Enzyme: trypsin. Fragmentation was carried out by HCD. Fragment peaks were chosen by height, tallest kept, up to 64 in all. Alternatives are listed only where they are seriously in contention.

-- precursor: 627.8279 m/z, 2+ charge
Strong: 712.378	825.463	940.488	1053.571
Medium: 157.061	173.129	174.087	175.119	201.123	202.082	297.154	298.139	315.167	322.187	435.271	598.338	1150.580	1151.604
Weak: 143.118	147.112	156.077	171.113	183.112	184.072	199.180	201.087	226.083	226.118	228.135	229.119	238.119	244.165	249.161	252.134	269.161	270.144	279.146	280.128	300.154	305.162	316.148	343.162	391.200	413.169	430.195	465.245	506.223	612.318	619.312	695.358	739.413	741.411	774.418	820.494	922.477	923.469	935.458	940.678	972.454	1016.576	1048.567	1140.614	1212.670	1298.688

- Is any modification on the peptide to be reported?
  Negative.

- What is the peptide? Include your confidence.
  * NSLDLNYIFR, 99%

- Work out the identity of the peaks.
  y1 (175.119), y2 (322.187), y3 (435.271), y4 (598.338), y5 (712.378), y6 (825.463), y7 (940.488), y8 (1053.571), y9 (1140.614), b2 (202.082), b3 (315.167), b4 (430.195), y2-NH3 (305.162), y5-NH3 (695.358), y7-H2O (922.477), y7-NH3 (923.469), b2-H2O (184.072), b3-H2O (297.154), b3-NH3 (298.139), b4-NH3 (413.169), a2 (174.087), precursor-NH3(2+) (619.312), internal SL-CO (173.129), internal SL-H2O (183.112), internal SL (201.123), internal LN (228.135), internal LD (229.119), internal SLD (316.148), internal DLN (343.162), internal LNY (391.200), internal DLNY (506.223)

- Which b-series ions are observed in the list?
  b2, b3 and b4.